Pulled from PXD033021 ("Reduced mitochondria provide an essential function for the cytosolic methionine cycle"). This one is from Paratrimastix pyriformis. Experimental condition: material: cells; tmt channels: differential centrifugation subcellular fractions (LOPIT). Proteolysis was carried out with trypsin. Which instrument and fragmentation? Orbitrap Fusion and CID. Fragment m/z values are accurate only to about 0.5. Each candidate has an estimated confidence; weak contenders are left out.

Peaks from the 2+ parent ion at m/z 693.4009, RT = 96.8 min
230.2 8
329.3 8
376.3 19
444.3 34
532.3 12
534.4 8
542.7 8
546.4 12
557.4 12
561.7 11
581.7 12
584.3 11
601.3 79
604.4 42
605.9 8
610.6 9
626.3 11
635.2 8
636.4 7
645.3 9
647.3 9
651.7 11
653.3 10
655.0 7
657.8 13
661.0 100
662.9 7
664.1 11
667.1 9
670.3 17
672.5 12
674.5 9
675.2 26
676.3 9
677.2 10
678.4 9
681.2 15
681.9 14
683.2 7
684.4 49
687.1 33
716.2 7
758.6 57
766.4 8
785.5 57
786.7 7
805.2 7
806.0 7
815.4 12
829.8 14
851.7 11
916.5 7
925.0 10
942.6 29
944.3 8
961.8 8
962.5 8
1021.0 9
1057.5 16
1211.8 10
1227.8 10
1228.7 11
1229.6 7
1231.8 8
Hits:
1. [+229.1629]-VDLIDQAQVR (prob. 0.99)
Modifications: a TMT 6/10/11-plex tag on the N-terminus | Explained intensity: 32% | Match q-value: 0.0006 | Measured neutral mass: 1384.787 Da | Stretches of unproven order: Q6-V9
Explained peaks:
230.2 8 ?
329.3 8 b1
376.3 19 ?
444.3 34 b2
532.3 12 ?
534.4 8 ?
542.7 8 ?
546.4 12 ?
557.4 12 b3
561.7 11 ?
581.7 12 ?
584.3 11 y5-NH3
601.3 79 y5
604.4 42 ?
605.9 8 ?
610.6 9 ?
626.3 11 ?
635.2 8 ?
636.4 7 ?
645.3 9 ?
647.3 9 ?
651.7 11 ?
653.3 10 ?
655.0 7 ?
657.8 13 ?
661.0 100 ?
662.9 7 ?
664.1 11 ?
667.1 9 ?
670.3 17 b4
672.5 12 ?
674.5 9 ?
675.2 26 ?
676.3 9 ?
677.2 10 ?
678.4 9 ?
681.2 15 ?
681.9 14 ?
683.2 7 ?
684.4 49 precursor-H2O 2+
687.1 33 ?
716.2 7 y6
758.6 57 ?
766.4 8 ?
785.5 57 b5
786.7 7 ?
805.2 7 ?
806.0 7 ?
815.4 12 ?
829.8 14 ?
851.7 11 ?
916.5 7 ?
925.0 10 ?
942.6 29 y8
944.3 8 ?
961.8 8 ?
962.5 8 ?
1021.0 9 ?
1057.5 16 y9
1211.8 10 b9
1227.8 10 ?
1228.7 11 ?
1229.6 7 ?
1231.8 8 ?